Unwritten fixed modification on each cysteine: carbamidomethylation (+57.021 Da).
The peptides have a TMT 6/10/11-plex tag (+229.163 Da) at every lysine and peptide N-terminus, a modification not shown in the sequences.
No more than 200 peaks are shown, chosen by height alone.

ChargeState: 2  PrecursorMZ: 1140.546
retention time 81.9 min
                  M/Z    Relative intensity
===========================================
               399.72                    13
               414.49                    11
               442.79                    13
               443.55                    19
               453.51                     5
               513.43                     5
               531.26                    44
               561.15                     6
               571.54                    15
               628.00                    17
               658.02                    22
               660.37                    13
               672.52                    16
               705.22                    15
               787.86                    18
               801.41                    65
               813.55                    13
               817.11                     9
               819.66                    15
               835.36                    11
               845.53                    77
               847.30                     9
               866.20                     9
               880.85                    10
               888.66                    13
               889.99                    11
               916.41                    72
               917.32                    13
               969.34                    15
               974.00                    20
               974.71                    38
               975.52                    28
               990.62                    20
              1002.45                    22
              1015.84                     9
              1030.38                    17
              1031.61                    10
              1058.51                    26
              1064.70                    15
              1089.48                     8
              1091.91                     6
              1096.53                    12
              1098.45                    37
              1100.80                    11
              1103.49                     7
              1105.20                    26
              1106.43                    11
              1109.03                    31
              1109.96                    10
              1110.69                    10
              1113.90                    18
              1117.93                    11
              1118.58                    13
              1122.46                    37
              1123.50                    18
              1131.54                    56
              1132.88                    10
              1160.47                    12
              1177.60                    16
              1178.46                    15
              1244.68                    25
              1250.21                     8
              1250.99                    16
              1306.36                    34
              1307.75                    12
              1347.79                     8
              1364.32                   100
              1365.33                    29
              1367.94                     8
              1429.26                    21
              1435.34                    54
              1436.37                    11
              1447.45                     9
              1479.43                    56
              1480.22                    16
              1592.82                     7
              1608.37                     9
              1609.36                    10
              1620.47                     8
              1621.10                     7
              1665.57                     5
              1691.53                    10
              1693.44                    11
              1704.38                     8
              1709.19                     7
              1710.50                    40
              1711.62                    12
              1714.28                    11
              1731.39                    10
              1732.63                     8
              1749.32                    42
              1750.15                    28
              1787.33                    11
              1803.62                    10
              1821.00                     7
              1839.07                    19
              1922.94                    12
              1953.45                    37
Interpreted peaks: 531.26 is y5+, 660.37 is y6+, 845.53 is y8+, 974.71 is y9+, 1103.49 is y10+, 1364.32 is y12+, 1479.43 is y13+, 1608.37 is y14+, 571.54 is b3+, 672.52 is b4+, 801.41 is b5+, 916.41 is b6+, 1030.38 is b7+, 1177.60 is b8+, 1306.36 is b9+, 1620.47 is b12+, 513.43 is y5-H2O+, 1160.47 is b8-NH3+, 1002.45 is a7+, 1592.82 is a12+, 1131.54 is parent-H2O++, 917.32 is b6+ isotope, 975.52 is y9+ isotope, 1365.33 is y12+ isotope, 1609.36 is y14+ isotope
Leading candidate: VLETEN(deam)NFEEGQEPSATR
Estimated confidence: 98%
Chemical formula: C93[13C]4H151N24[15N]O38
Calculated mass: 2279.0756 Da
Explained intensity: 41%
Bond coverage: 10 of 17
Protein: Microtubule-actin cross-linking factor 1, isoforms 1/2/3/4 (Macf1, Q9QXZ0)
Protein positions: 3911-3928
Species: Mus musculus
Precursor neutral mass: 2279.077 Da
Residues the ladder does not order: V1-E3, G11-Q12, P14-R18

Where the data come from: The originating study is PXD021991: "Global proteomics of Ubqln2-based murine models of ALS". Species listed for the study: Homo sapiens and Mus musculus. Experimental condition: material: hippocampus; tmt channels: Ubqln2 knockout and wild type littermates mixed; method: TMT10-plex SPS-MS3, Orbitrap Fusion; fraction: 4. Proteolysis was carried out with trypsin. Ions fragmented via CID. Fragment masses are of low resolution, good to about 0.5 m/z.